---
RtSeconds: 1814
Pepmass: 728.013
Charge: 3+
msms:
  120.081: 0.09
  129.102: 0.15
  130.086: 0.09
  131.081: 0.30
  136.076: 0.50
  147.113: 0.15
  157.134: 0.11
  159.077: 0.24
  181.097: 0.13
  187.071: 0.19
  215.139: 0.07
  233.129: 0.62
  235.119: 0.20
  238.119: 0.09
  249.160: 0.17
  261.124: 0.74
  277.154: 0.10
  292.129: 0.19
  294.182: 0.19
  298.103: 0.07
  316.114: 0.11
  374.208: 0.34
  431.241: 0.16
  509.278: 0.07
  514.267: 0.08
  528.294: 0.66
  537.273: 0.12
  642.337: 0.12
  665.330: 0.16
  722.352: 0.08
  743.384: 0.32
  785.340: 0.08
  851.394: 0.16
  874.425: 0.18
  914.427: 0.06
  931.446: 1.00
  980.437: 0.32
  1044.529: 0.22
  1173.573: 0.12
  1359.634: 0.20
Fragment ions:
m/z 147.11: y1
m/z 294.18: y2
m/z 431.24: y3
m/z 528.29: y4
m/z 642.34: y5
m/z 743.38: y6
m/z 874.43: y7
m/z 931.45: y8
m/z 1044.53: y9
m/z 1173.57: y10
m/z 1359.63: y12
m/z 159.08: b2
m/z 129.10: y1-H2O
m/z 130.09: y1-NH3
m/z 277.15: y2-NH3
m/z 914.43: y8-NH3
m/z 238.12: b3-H2O
m/z 514.27: b5-H2O
m/z 131.08: a2
m/z 187.07: GE internal
m/z 233.13: PY-CO internal
m/z 235.12: PH internal
m/z 261.12: PY internal
m/z 292.13: YQ internal
m/z 298.10: GEE-H2O internal
m/z 316.11: GEE internal
m/z 374.21: PYI internal
m/z 537.27: PYIY internal
m/z 665.33: PYIYQ internal
m/z 722.35: PYIYQG internal
m/z 120.08: Imm-F
m/z 136.08: Imm-Y
Shortlist:
  GTPYIYQGEEIGMTNPHFK | 0.99
PTMs: none
Formula: C99H144N24O30S
Theoretical neutral mass: 2181.0201 Da
Matched intensity: 88%
Bond coverage: 12 of 18
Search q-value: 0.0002
Neutral mass: 2181.017 Da
Stretches of unproven order: G1-T2, P3-Q7, G8-E9

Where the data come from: Proteins were digested with trypsin. MS instrument: Q Exactive HF | fragmentation: HCD.